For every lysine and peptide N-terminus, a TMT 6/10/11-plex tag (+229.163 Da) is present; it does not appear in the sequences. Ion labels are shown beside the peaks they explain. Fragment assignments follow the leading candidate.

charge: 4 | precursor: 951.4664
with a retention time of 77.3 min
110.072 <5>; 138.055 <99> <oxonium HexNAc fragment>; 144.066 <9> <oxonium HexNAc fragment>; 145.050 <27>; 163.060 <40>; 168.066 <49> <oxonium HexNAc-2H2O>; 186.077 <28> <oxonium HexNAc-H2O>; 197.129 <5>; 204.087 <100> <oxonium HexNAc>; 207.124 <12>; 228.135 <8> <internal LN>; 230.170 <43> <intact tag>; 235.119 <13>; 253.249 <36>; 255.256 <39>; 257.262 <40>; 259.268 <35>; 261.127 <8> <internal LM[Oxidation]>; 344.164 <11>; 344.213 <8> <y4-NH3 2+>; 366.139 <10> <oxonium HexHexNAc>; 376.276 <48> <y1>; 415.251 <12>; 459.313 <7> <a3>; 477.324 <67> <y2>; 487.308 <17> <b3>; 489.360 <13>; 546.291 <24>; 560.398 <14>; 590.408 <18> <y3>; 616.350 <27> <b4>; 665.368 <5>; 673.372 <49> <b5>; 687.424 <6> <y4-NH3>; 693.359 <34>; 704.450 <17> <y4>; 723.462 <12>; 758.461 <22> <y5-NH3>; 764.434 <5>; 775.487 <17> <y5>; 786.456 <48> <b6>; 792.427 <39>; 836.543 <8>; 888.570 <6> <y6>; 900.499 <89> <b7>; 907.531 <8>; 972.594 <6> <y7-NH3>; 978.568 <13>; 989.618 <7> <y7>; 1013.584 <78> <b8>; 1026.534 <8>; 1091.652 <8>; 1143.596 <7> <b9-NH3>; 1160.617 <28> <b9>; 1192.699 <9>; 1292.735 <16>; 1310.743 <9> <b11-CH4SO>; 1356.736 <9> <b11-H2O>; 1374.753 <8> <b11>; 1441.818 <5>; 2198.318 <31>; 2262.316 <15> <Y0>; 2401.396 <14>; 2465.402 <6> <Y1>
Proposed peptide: SGLEGLNLM[Oxidation]LTLAN[Glycan:HexNAc2Hex7]ITK (0.90)
PTMs: oxidation on M9 and an N-glycan of composition HexNAc2Hex7 on N14
Formula: C152[13C]8H274N24[15N]2O75S
Protein: p54 protein (p54, O49927)
Species: Pisum sativum

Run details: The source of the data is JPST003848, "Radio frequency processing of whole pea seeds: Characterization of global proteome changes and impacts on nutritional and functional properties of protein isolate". Taxonomy: Lathyrus oleraceus subsp. oleraceus. Digested with trypsin. Measurements were performed with Q Exactive as the instrument.